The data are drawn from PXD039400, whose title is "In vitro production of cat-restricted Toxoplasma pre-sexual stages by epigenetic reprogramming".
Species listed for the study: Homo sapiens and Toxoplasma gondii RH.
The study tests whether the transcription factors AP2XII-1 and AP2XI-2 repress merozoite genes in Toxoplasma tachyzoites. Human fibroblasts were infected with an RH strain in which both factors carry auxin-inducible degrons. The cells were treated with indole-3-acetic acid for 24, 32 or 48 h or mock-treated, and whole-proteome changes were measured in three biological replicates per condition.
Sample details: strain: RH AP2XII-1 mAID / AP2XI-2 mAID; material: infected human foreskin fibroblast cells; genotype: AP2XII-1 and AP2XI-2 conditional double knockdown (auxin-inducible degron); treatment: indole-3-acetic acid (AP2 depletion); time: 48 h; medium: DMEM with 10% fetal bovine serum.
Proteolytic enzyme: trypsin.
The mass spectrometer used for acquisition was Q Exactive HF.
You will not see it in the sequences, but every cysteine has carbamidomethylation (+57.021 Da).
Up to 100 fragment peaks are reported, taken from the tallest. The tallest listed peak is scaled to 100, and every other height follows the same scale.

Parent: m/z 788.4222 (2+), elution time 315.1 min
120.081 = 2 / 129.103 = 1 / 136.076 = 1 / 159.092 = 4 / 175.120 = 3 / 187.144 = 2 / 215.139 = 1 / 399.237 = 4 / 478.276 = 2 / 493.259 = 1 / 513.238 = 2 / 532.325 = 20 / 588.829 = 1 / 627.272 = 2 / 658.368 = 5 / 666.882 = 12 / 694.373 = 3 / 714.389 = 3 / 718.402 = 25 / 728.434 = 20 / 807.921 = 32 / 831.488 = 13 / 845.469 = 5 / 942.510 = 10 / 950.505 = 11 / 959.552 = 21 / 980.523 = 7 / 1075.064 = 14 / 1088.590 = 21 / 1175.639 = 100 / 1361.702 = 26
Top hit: TLWSEQLWPFLR, near certain
Calculated mass: 1574.8245 Da | Share of listed intensity explained: 37% | Precursor neutral mass: 1574.830 Da | Order not fixed by the main ion series: T1-L2, W3-S4, P9-L11
Assignments:
| m/z | ion |
|---|---|
| 175.120 | y1 |
| 532.325 | y4 |
| 718.402 | y5 |
| 831.488 | y6 |
| 959.552 | y7 |
| 1088.590 | y8 |
| 1361.702 | y10 |
| 215.139 | b2 |
| 187.144 | a2 |
| 120.081 | imm. F |
| 159.092 | imm. W |